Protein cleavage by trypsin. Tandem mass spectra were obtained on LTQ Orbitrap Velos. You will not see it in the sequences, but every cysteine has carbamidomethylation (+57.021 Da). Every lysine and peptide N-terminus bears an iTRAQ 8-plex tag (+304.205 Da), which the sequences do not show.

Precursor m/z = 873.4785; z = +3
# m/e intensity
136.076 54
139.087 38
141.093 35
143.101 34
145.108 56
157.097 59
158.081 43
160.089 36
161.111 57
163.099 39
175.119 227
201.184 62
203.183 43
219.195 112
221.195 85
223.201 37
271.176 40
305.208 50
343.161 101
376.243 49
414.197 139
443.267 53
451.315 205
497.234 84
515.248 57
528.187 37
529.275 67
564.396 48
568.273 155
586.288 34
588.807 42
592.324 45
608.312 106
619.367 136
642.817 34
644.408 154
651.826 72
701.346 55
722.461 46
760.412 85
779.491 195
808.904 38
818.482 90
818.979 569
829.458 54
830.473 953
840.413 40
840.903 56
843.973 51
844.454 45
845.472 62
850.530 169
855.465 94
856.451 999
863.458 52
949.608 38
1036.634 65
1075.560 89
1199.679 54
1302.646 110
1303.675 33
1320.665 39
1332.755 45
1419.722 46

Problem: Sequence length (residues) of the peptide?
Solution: A total of 21 residues.

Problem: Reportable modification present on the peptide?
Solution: None to report.

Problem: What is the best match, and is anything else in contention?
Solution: GGVTPETETGSVYSVAGGTIK (very high)

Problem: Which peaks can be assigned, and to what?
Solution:
451.315,y1
564.396,y2
722.461,y4
779.491,y5
850.530,y6
949.608,y7
1036.634,y8
1199.679,y9
619.367,b4
845.472,b6
1075.560,b8
1320.665,b11
1419.722,b12
1302.646,b11-H2O
136.076,imm(Y)

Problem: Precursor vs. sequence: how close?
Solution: The theoretical m/z is 873.4760, which gives an error of +2.9 ppm.

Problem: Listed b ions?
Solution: b4, b6, b8, b11 and b12.